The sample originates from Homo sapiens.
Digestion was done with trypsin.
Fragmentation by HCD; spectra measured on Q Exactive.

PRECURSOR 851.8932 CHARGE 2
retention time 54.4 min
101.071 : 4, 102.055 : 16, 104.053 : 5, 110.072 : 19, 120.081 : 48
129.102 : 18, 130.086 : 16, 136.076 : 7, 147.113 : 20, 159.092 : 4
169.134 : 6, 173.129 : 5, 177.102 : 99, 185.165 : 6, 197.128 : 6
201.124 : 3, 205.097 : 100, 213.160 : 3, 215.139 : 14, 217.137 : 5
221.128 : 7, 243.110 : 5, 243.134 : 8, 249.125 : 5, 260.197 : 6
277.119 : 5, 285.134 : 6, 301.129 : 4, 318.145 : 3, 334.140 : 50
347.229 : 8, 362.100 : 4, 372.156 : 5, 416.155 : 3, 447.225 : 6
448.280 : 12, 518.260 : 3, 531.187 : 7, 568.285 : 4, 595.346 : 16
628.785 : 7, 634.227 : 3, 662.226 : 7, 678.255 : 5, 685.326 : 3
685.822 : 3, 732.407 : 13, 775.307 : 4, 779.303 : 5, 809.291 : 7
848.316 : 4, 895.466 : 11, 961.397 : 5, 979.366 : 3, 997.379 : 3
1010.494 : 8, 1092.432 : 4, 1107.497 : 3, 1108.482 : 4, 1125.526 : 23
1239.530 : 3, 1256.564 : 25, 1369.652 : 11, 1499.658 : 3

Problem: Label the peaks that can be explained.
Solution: 147.113 y1 +K | 260.197 y2 +I | 347.229 y3 +S | 448.280 y4 +T | 595.346 y5 +F | 732.407 y6 +H | 895.466 y7 +Y | 1010.494 y8 +D | 1125.526 y9 +D | 1256.564 y10 +M | 628.785 y10 2+ | 1369.652 y11 +L | 685.326 y11 2+ | 205.097 b2 +GF | 334.140 b3 +E | 447.225 b4 +L | 129.102 y1-H2O | 130.086 y1-NH3 | 1239.530 y10-NH3 | 177.102 a2 | 173.129 internal-SI-CO | 201.124 internal-SI | 215.139 internal-EL-CO | 221.128 internal-FT-CO | 243.134 internal-EL | 249.125 internal-FT | 277.119 internal-FE | 285.134 internal-HF | 301.129 internal-YH | 362.100 internal-MDD | 416.155 internal-DYH | 531.187 internal-DDYH | 102.055 immonium E | 104.053 immonium M | 110.072 immonium H | 120.081 immonium F | 136.076 immonium Y | 685.822 y11 2+ 13C

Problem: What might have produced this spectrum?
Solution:
1. GFELMDDYHFTSIK, high

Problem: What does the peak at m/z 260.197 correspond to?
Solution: At m/z 260.197: y2, corresponding to the last 2 residues (IK), charge 1+.

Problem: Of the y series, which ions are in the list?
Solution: y1, y2, y3, y4, y5, y6, y7, y8, y9, y10 and y11.

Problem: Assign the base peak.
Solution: What appears at m/z 205.097 is b2, namely the first 2 residues (GF), charge 1+.

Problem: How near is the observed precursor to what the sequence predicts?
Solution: Calculated m/z: 851.8927; error: +0.6 ppm.